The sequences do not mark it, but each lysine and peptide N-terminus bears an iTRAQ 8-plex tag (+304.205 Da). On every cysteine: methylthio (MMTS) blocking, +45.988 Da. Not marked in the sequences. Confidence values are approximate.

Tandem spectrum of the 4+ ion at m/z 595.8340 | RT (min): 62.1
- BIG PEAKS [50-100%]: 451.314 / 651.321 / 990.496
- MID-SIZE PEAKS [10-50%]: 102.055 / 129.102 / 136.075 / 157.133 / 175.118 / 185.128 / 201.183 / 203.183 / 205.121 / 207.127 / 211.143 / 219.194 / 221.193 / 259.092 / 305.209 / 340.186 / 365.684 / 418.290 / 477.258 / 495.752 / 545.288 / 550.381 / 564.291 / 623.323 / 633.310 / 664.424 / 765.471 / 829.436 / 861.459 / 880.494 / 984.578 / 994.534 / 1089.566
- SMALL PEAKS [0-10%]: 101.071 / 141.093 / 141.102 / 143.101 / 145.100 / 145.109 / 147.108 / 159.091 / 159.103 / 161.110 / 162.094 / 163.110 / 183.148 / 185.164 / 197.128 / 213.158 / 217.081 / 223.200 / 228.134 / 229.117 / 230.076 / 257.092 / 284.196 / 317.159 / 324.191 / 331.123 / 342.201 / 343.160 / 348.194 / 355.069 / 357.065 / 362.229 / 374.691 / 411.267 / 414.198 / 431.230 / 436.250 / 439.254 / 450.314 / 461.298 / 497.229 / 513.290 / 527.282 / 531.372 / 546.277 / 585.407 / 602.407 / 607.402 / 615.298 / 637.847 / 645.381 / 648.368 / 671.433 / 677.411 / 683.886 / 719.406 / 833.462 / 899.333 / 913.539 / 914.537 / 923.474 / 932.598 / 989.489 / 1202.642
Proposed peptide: GDSSPLEVIAINDTGGVK (99%)
Chemical formula: C89[13C]14H174N26[15N]2O35
Share of listed intensity explained: 56%
Backbone bonds with an ion: 15 of 17
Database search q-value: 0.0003
Precursor neutral mass: 2379.307 Da
Residues whose order the peaks leave open: P5-L6, A10-I11
Annotated peaks: {"y(1)": 451.31, "y(2)": 550.38, "y(3)": 607.40, "y(4)": 664.42, "y(5)": 765.47, "y(6)": 880.49, "y(7)": 994.53, "b(1)": 362.23, "b(2)": 477.26, "b(3)": 564.29, "b(4)": 651.32, "b(6)": 861.46, "b(7)": 990.50, "b(8)": 1089.57, "b(9)": 1202.64, "b(3)-H2O": 546.28, "b(4)-H2O": 633.31, "a(4)": 623.32, "a(6)": 833.46, "int IA-CO": 157.13, "int PL-CO": 183.15, "int IA": 185.13, "int VI-CO": 185.16, "int PL": 211.14, "int VI": 213.16, "int DT": 217.08, "int IN": 228.13, "int EV": 229.12, "int ND": 230.08, "int VIA": 284.20, "int LEV-H2O": 324.19, "int NDT": 331.12, "int PLE": 340.19, "int LEV": 342.20, "int IND": 343.16, "int AIND": 414.20, "int PLEV": 439.25, "imm. E": 102.06, "cleaved tag": 305.21}

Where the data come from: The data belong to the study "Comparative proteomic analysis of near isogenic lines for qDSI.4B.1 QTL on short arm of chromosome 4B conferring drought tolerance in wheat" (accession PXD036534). Sample origin: Triticum aestivum. Flag leaf protein extracted in SDS buffer, chloroform/methanol precipitated, trypsin digested, reduced/alkylated (TCEP/MMTS), iTRAQ 8-plex labelled and pooled; high-pH C18 fractionation into 12 fractions; nanoLC C18 on Q Exactive HF, data-dependent MS/MS. Sample details: strain: near-isogenic line pair qDSI.4B.1-8; material: flag leaf; time: 7 days after anthesis; fraction: 8. Protease: trypsin. Note that the instrument was Q Exactive HF.